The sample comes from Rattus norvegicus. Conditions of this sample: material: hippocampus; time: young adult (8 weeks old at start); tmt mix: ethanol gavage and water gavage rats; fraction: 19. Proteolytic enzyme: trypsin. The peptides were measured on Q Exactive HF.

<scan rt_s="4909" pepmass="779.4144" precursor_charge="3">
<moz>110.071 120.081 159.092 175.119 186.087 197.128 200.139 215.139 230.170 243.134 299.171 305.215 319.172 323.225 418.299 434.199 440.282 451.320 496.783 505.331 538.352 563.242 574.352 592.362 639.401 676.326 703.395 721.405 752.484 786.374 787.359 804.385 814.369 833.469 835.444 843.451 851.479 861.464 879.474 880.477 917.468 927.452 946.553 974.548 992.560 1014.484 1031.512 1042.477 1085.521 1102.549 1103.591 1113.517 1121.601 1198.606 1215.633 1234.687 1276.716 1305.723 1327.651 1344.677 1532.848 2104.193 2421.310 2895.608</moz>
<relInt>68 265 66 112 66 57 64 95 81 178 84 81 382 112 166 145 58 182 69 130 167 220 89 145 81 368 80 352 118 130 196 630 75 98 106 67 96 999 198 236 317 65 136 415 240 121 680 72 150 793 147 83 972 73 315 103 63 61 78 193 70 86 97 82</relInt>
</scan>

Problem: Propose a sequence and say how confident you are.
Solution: (tmtpro)-LSSEGTLEIANIQIEDSGR - secure

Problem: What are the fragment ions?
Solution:
175.119,y1
319.172,y3
434.199,y4
563.242,y5
676.326,y6
804.385,y7
917.468,y8
1031.512,y9
1102.549,y10
1215.633,y11
1344.677,y12
418.299,b1
505.331,b2
592.362,b3
721.405,b4
879.474,b6
992.560,b7
1121.601,b8
1234.687,b9
1305.723,b10
1532.848,b12
786.374,y7-H2O
787.359,y7-NH3
1014.484,y9-NH3
1085.521,y10-NH3
1198.606,y11-NH3
1327.651,y12-NH3
574.352,b3-H2O
703.395,b4-H2O
861.464,b6-H2O
974.548,b7-H2O
1103.591,b8-H2O
851.479,a6
186.087,int(AN)
197.128,int(TL-H2O)
215.139,int(TL)
243.134,int(LE)
299.171,int(IAN)
305.215,cleaved tag

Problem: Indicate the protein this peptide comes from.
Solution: Leucine-rich repeat neuronal protein 1 (Lrrn1, Q32Q07), residues 478 to 496.

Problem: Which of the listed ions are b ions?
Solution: b1, b2, b3, b4, b6, b7, b8, b9, b10 and b12.

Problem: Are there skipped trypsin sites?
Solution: Missed cleavages: none.